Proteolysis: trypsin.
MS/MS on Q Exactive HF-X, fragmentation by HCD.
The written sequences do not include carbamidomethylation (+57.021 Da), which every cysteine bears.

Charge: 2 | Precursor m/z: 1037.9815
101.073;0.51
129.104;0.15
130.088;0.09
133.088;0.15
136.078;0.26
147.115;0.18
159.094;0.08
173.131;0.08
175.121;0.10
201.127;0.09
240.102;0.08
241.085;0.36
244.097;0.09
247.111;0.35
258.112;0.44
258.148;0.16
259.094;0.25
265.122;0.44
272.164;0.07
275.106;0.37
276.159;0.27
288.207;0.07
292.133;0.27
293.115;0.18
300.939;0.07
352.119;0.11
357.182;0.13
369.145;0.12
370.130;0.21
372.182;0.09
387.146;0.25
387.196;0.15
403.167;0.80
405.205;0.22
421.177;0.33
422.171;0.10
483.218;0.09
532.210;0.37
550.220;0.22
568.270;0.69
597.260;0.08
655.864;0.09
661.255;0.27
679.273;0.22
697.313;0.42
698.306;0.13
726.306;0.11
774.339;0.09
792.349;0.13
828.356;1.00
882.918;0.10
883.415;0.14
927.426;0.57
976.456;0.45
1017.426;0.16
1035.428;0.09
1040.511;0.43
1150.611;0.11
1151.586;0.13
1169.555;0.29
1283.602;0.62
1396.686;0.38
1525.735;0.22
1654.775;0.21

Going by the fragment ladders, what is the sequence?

Taking the precursor at m/z 1037.9815 with its charge of 2+, we get a neutral mass of 2073.948 Da.

y-ion series, C-terminus onward, starting at 19.018 (water plus a proton):
y1 147.115: +128.097 = K
y2 276.159: +129.044 = E
y3 405.205: +129.046 = E
y4 568.270: +163.065 = Y
y5 697.313: +129.043 = E
y6 828.356: +131.043 = M
y7 927.426: +99.070 = V
y8 1040.511: +113.085 = L/I
y9 1169.555: +129.044 = E
y10 1283.602: +114.047 = N
y11 1396.686: +113.084 = L/I
y12 1525.735: +129.049 = E
y13 1654.775: +129.040 = E
Subtracting the last y ion from MH+: 420.18 = a stretch of undetermined residues

b fragments, read from the N-terminus, starting with one proton (1.007):
b2 293.115: +292.108 = a gap consistent with E + Y
b3 421.177: +128.062 = Q
b4 550.220: +129.043 = E
b5 679.273: +129.053 = E
b6 792.349: +113.076 = L/I

So far the sequence reads (292.108 Da)QEELNELVMEYEEK, with masses in place of the unread parts. Leu and Ile weigh the same, so both are written L.

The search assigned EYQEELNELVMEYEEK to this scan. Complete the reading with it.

EY weighs 292.106, for the gap of 292.108.
Total: 2073.909 Da calculated, 2073.948 Da from the precursor.

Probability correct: 99%
Assignments:
101.073	Q immonium
129.104	y1-18
130.088	y1-17
136.078	Y immonium
147.115	y1
240.102	internal QE-18
241.085	internal EE-18
244.097	internal NE
258.112	internal QE
258.148	y2-18
259.094	internal EE
265.122	a2
275.106	b2-18
276.159	y2
292.133	internal YQ
293.115	b2
357.182	internal ELN
372.182	internal EEL
387.196	y3-18
403.167	b3-18
405.205	y3
421.177	b3
532.210	b4-18
550.220	b4
568.270	y4
661.255	b5-18
679.273	b5
697.313	y5
774.339	b6-18
792.349	b6
828.356	y6
882.918	y14-18^2
883.415	y14-17^2
927.426	y7
1017.426	b8-18
1040.511	y8
1169.555	y9
1283.602	y10
1396.686	y11
1525.735	y12
1654.775	y13